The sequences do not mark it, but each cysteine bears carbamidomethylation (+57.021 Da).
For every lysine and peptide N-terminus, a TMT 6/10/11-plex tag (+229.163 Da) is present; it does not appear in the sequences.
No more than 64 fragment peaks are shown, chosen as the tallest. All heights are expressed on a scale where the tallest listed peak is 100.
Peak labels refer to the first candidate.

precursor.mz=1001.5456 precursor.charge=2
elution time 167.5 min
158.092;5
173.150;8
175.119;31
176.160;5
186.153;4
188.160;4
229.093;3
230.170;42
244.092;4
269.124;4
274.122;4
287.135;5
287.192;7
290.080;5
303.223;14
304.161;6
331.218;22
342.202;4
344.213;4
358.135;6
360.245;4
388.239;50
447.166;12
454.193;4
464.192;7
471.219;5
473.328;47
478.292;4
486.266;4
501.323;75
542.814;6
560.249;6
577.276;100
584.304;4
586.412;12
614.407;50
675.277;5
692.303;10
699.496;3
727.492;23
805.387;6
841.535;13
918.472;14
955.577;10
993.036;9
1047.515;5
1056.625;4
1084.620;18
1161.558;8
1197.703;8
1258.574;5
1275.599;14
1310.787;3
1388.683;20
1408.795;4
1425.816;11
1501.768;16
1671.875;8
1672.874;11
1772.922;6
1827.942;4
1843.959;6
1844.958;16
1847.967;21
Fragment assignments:
* 175.119 = y1 +R
* 304.161 = y2 +E
* 464.192 = y3 +C
* 577.276 = y4 +L
* 692.303 = y5 +D
* 805.387 = y6 +L
* 918.472 = y7 +L
* 1047.515 = y8 +E
* 1161.558 = y9 +N
* 1275.599 = y10 +N
* 1388.683 = y11 +L
* 1501.768 = y12 +I
* 1671.875 = y14 +GI
* 331.218 = b1 +T
* 388.239 = b2 +G
* 501.323 = b3 +I
* 614.407 = b4 +I
* 727.492 = b5 +L
* 841.535 = b6 +N
* 955.577 = b7 +N
* 1084.620 = b8 +E
* 1197.703 = b9 +L
* 1310.787 = b10 +L
* 1425.816 = b11 +D
* 158.092 = y1-NH3
* 287.135 = y2-NH3
* 447.166 = y3-NH3
* 560.249 = y4-NH3
* 675.277 = y5-NH3
* 1258.574 = y10-NH3
* 1408.795 = b11-NH3
* 303.223 = a1
* 360.245 = a2
* 473.328 = a3
* 586.412 = a4
* 699.496 = a5
* 1056.625 = a8
* 993.036 = parent-NH3++
* 229.093 = NN internal
* 244.092 = NE internal
* 274.122 = LC internal
* 290.080 = CE internal
* 342.202 = LLD internal
* 358.135 = NNE internal
* 471.219 = LNNE internal
* 230.170 = cleaved tag
* 1672.874 = y14 M+1
Best candidate: TGIILNNELLDLCER
Certainty: high
PTMs: only the fixed ones; Molecular formula: C83[13C]4H149N22[15N]O28S; Monoisotopic mass: 2001.0768 Da; Mass error: -0.1 ppm; Matched intensity: 87%; Cleavages seen: 14 of 14; Stretches of unproven order: none

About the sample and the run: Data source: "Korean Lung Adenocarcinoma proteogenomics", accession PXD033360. The specimen is from Homo sapiens. Experimental condition: material: lung tissue; clinical group: never-smoker lung adenocarcinoma without EGFR or ALK alteration; extract: tryptic peptides, high-pH reversed-phase fraction, global proteome; fraction: 20. The protein sample was treated with trypsin for digestion. Measured on Q Exactive (HCD).